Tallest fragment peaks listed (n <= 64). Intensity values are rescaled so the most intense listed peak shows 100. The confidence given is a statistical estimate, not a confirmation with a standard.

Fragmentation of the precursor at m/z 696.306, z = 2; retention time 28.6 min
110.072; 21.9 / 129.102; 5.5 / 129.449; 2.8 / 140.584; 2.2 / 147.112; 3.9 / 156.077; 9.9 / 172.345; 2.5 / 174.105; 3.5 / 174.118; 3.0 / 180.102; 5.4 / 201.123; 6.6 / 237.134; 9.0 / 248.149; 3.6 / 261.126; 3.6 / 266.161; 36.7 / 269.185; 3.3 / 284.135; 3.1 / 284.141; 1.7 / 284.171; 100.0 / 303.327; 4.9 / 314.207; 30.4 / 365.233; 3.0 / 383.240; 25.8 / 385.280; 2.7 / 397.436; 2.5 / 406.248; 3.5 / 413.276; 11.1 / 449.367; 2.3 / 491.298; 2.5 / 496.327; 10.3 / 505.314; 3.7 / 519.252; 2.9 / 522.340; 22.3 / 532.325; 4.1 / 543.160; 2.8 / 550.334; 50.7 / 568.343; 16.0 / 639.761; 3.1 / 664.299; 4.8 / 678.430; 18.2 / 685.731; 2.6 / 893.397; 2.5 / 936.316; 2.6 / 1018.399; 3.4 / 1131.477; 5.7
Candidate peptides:
- IM[Oxidation]IDC[Carbamidomethyl]SHGNSNK: 0.90
Theoretical neutral mass: 1390.5969 Da; Matched intensity: 9%; Measured neutral mass: 1390.597 Da; Order not fixed by the main ion series: D4-H7, G8-N11
Matched peaks: 147.112 y1, 519.252 y5, 1018.399 y9, 639.761 y11(2+), 261.126 b2, 129.102 y1-18, 110.072 imm H

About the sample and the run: Digestion enzyme: trypsin. Method used for fragmentation: HCD.